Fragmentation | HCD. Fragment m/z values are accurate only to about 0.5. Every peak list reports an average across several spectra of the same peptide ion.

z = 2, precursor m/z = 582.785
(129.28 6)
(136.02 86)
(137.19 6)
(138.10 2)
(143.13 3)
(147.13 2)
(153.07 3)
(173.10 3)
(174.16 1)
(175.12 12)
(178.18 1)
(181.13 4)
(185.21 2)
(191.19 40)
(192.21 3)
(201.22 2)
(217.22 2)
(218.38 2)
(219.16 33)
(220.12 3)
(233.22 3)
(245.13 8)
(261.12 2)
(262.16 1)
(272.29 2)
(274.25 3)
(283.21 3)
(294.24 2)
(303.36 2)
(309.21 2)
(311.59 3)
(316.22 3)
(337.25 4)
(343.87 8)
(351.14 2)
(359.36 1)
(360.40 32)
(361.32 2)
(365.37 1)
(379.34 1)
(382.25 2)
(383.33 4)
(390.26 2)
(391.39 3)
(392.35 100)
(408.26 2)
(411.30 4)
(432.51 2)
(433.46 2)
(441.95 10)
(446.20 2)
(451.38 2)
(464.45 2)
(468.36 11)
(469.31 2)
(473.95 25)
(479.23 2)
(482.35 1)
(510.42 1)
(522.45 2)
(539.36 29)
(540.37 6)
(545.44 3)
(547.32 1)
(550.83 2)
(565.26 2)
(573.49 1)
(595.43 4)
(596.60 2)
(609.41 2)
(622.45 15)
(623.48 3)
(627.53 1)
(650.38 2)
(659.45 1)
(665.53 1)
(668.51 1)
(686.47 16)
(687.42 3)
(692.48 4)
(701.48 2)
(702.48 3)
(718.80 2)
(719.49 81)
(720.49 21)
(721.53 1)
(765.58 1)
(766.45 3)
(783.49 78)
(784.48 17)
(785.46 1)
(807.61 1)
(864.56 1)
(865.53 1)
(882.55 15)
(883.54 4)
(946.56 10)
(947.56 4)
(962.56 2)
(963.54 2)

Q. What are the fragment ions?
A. imm(Y) (136.02), y1 (175.12), a2 (191.19), b2 (219.16), y2 (274.25), y6^2 (343.87), b3 (382.25), y7^2 (392.35), y3 (411.30), y4 (468.36), y4 isotope (469.31), y8^2 (473.95), b4 (479.23), y5 (539.36), y5 isotope (540.37), y6 (686.47), y6 isotope (687.42), y7-NH3 (766.45), y7 (783.49), y7 isotope (784.48), y8 (946.56), y8 isotope (947.56)

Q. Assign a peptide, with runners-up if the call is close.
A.
* AFYPM[Oxidation]AGHVR, probability 0.99